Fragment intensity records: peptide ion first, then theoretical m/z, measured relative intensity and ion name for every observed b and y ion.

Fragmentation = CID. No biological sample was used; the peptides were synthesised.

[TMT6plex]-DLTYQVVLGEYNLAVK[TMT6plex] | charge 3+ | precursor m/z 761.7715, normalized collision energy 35
330.236:38 "y4++";
376.276:1000 "y1";
458.281:38 "b2";
468.789:19 "y6++";
475.344:885 "y2";
546.381:519 "y3";
559.329:77 "b3";
561.821:77 "y8++";
618.363:58 "y9++";
659.465:192 "y4";
667.898:19 "y10++";
717.432:192 "y11++";
722.392:192 "b4";
773.508:212 "y5";
781.461:19 "y12++";
850.451:115 "b5";
862.993:19 "y13++";
913.517:58 "y14++";
936.572:154 "y6";
949.519:154 "b6";
1048.588:212 "b7";
1065.614:58 "y7";
1122.636:135 "y8";
1161.672:173 "b8";
1347.736:77 "b10"

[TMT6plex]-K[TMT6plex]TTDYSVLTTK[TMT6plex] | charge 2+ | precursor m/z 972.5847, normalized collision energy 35
376.276:130 "y1";
477.323:140 "y2";
534.310:20 "b5++";
577.827:70 "b6++";
578.371:240 "y3";
587.428:170 "b1";
627.361:70 "b7++";
683.903:50 "b8++";
688.476:50 "b2";
691.455:190 "y4";
734.427:20 "b9++";
789.523:40 "b3";
790.524:80 "y5";
877.556:110 "y6";
904.550:1000 "b4";
1040.619:770 "y7";
1067.614:80 "b5";
1154.646:110 "b6";
1155.646:90 "y8";
1253.714:170 "b7";
1256.694:80 "y9";
1357.741:200 "y10";
1366.798:220 "b8";
1467.846:80 "b9";
1568.894:40 "b10"

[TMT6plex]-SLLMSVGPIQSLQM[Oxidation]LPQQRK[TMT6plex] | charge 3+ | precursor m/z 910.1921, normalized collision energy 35
376.276:167 "y1";
430.286:333 "b2";
543.370:667 "b3";
674.411:500 "b4";
761.443:667 "b5";
857.995:167 "y12++";
860.511:833 "b6";
885.547:1000 "y5";
917.533:500 "b7";
935.033:667 "y14++";
984.567:333 "y15++";
998.631:167 "y6";
1028.083:333 "y16++";
1093.603:500 "y17++";
1127.670:333 "b9";
1145.666:167 "y7";
1150.145:333 "y18++";
1206.687:167 "y19++";
1255.728:500 "b10"

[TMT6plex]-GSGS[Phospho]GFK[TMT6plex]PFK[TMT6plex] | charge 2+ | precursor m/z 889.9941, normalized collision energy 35
287.192:60 "b1";
374.224:40 "b2";
376.276:800 "y1";
431.245:100 "b3";
523.344:80 "y2";
580.299:20 "b7++";
591.376:150 "y6++";
598.244:50 "b4";
620.397:1000 "y3";
628.826:80 "b8++";
655.265:30 "b5";
674.875:70 "y7++";
702.360:460 "b9++";
703.386:80 "y8++";
746.902:60 "y9++";
802.333:290 "b6";
977.655:250 "y4";
1124.723:20 "y5";
1159.591:510 "b7";
1181.745:610 "y6";
1256.644:30 "b8";
1348.743:40 "y7";
1403.713:50 "b9";
1405.765:20 "y8";
1492.797:10 "y9"

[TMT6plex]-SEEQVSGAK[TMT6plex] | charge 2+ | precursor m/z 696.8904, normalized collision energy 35
317.202:130 "b1";
376.276:280 "y1";
446.245:450 "b2";
447.313:200 "y2";
504.334:270 "y3";
575.287:760 "b3";
591.366:1000 "y4";
690.435:560 "y5";
703.346:400 "b4";
802.414:800 "b5";
818.493:410 "y6";
889.446:330 "b6";
946.468:170 "b7";
947.536:500 "y7";
1017.505:350 "b8";
1076.578:170 "y8"

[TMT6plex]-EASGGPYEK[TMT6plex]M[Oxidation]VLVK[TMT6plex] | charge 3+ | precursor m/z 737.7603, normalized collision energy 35
376.276:500 "y1";
475.344:500 "y2";
588.428:500 "y3";
596.399:500 "y6++";
687.497:500 "y4";
689.374:1000 "b9++";
812.426:500 "b11++";
868.968:500 "b12++";
918.503:1000 "b13++";
1020.484:500 "b8"

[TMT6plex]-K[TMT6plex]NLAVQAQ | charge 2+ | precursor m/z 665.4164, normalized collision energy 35
346.172:20 "y3";
443.300:260 "b4++";
445.241:10 "y4";
492.834:310 "b5++";
516.278:20 "y5";
556.863:830 "b6++";
587.428:90 "b1";
592.382:1000 "b7++";
629.362:330 "y6";
701.471:40 "b2";
743.405:10 "y7";
814.555:40 "b3";
885.592:160 "b4";
984.661:190 "b5";
1112.719:50 "b6";
1183.756:40 "b7"

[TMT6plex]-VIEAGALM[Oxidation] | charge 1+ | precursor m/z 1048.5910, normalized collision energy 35
329.239:40 "b1";
442.323:90 "b2";
571.365:210 "b3";
642.402:180 "b4";
699.424:180 "b5";
720.360:40 "y7";
770.461:580 "b6";
883.545:1000 "b7"

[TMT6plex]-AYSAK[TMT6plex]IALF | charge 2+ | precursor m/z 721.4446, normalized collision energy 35
301.207:60 "b1";
464.271:50 "b2";
489.813:10 "y7++";
490.302:250 "b5++";
546.845:430 "b6++";
551.303:30 "b3";
582.363:1000 "b7++";
622.340:30 "b4";
638.905:900 "b8++";
820.549:40 "y5";
891.586:40 "y6";
978.619:80 "y7";
979.598:30 "b5";
1092.682:10 "b6";
1141.682:110 "y8";
1163.719:10 "b7"

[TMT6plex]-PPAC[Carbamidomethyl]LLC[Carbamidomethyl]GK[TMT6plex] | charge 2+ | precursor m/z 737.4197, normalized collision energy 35
327.223:20 "b1";
376.276:280 "y1";
424.276:20 "b2";
433.297:230 "y2";
490.267:30 "y6++";
495.313:150 "b3";
574.312:20 "y8++";
593.328:540 "y3";
655.344:310 "b4";
706.412:840 "y4";
768.428:270 "b5";
819.496:250 "y5";
881.512:340 "b6";
979.527:300 "y6";
1041.542:210 "b7";
1050.564:160 "y7";
1098.564:110 "b8";
1147.616:1000 "y8"

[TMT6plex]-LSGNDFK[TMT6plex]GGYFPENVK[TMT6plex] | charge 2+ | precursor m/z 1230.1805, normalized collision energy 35
343.254:10 "b1";
376.276:170 "y1";
430.286:20 "b2";
475.344:90 "y2";
487.308:20 "b3";
589.387:250 "y3";
601.351:60 "b4";
620.332:10 "y9++";
716.378:640 "b5";
718.430:60 "y4";
749.409:50 "b10++";
798.961:60 "y10++";
815.482:1000 "y5";
822.943:130 "b11++";
863.446:140 "b6";
872.495:600 "y11++";
930.009:120 "y12++";
935.991:110 "b13++";
962.551:330 "y6";
987.030:30 "y13++";
993.012:330 "b14++";
1015.541:110 "y14++";
1042.546:230 "b15++";
1059.057:350 "y15++";
1125.614:110 "y7";
1182.636:190 "y8";
1220.704:90 "b7";
1239.657:170 "y9";
1277.725:150 "b8";
1334.747:120 "b9";
1497.810:380 "b10";
1596.915:100 "y10";
1644.879:590 "b11";
1741.931:20 "b12";
1743.983:400 "y11";
1859.010:30 "y12";
1870.974:140 "b13";
1985.017:90 "b14"

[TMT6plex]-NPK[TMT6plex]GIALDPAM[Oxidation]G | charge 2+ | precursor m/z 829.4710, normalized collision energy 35
344.213:20 "b1";
391.165:50 "y4";
506.192:10 "y5";
520.337:30 "b6++";
576.879:40 "b7++";
634.392:1000 "b8++";
682.919:10 "b9++";
718.437:70 "b10++";
791.955:50 "b11++";
798.524:200 "b3";
968.629:30 "b5";
1039.666:20 "b6";
1152.750:30 "b7";
1267.777:140 "b8";
1314.729:20 "y11"